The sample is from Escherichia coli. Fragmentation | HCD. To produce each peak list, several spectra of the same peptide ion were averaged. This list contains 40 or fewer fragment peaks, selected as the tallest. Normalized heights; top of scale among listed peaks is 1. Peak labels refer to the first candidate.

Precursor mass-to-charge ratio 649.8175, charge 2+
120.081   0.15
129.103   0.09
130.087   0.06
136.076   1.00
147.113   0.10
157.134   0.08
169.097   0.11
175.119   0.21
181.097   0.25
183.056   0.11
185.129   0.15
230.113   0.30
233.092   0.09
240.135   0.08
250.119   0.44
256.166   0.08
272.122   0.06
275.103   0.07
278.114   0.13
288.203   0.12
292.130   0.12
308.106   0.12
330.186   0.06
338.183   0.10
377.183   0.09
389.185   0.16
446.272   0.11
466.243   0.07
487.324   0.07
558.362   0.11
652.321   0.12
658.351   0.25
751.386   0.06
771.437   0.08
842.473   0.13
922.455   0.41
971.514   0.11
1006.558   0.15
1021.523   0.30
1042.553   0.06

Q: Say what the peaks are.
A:
175.12	y1 +R
466.24	y3 +YQ
652.32	y4 +W
751.39	y5 +V
922.46	y7 +GN
1021.52	y8 +V
278.11	b2 +NY
377.18	b3 +V
250.12	a2
292.13	YQ internal
136.08	imm(Y)

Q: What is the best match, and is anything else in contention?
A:
1. NYVGNVWYQR 0.99

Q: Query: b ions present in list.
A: b2 and b3.

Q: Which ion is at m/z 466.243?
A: m/z 466.243 represents y3, namely the last 3 residues (YQR), charge 1+.